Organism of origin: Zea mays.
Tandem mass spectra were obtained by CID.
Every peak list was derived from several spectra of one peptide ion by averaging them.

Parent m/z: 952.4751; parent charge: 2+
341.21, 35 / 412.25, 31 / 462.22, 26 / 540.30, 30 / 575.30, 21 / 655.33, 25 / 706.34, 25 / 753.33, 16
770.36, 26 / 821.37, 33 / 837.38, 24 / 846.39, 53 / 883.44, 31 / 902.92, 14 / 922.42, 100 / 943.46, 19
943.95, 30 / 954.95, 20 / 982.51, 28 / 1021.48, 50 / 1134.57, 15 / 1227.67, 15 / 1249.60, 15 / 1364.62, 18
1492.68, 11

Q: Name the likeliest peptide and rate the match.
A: VLQAQDDLVTDMLESAR
Confidence: near certain

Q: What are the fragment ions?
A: y(8) (922.42), y(15)++ (846.39), y(9) (1021.48), b(3) (341.21), y(7) (821.37), b(8) (883.44), b(4) (412.25), prec-NH3++ (943.95), b(5) (540.30), b(9) (982.51), b(7) (770.36), y(4) (462.22), y(6) (706.34), b(6) (655.33), y(15)-H2O++ (837.38), y(5) (575.30), prec-H2O++ (943.46), y(12) (1364.62), b(7)-NH3 (753.33), y(10) (1134.57), y(11) (1249.60), y(16)++ (902.92), y(13) (1492.68)

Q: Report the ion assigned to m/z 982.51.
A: You are looking at b(9) at m/z 982.51, which corresponds to the first 9 residues (VLQAQDDLV), charge 1+.